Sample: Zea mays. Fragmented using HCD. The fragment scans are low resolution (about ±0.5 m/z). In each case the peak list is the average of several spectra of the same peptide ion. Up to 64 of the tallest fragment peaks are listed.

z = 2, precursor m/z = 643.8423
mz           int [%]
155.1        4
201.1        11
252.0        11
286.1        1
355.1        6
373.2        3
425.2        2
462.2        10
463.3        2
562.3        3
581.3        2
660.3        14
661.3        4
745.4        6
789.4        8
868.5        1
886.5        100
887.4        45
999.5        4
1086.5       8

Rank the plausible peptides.
EASLPEVVGVMR
Confidence: secure

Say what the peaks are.
y4 = 462.2; y6 +VV = 660.3; y7 +E = 789.4; y8 +P = 886.5; y9 +L = 999.5; y10 +S = 1086.5; b2 +EA = 201.1; y8-H2O = 868.5; a4 = 373.2; y4 isotope = 463.3; y6 isotope = 661.3; y8 isotope = 887.4